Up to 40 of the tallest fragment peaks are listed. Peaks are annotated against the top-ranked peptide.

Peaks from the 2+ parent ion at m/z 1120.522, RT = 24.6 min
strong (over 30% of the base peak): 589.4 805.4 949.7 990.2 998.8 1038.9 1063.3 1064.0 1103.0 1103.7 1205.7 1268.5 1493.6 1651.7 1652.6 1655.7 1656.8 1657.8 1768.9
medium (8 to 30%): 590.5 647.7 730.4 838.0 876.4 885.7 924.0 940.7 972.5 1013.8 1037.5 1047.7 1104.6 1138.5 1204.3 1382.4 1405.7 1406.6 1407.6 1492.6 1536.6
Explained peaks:
mz,ion
589.4,y5+
805.4,y7+
876.4,y8+
1268.5,y11+
1405.7,y12+
1492.6,y13+
1655.7,y14+
1768.9,y15+
949.7,y16++
1013.8,y17++
1063.3,y18++
972.5,b8+
1103.7,b9+
1536.6,b13+
1651.7,b14+
1047.7,b18++
730.4,b6-H2O+
1104.6,b9+ 13C
1406.6,y12+ 13C
1652.6,b14+ 13C
Likeliest peptide: DVKEIYSHMTC[+57.0215]ATDTQNVK
Certainty: very high, 99%
Molecular formula: C93H150N26O34S2
Theoretical neutral mass: 2239.0249 Da
Cleavages seen: 14 of 18
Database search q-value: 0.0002

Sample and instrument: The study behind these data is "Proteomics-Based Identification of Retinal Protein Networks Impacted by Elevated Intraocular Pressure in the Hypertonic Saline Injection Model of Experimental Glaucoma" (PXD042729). Sampled organism(s): Rattus norvegicus. Experimental condition: strain: Brown Norway; material: retina. Protease: trypsin. The experiment used LTQ Orbitrap Velos as its mass spectrometer. Low-resolution MS/MS; allow 0.5 m/z on fragment masses.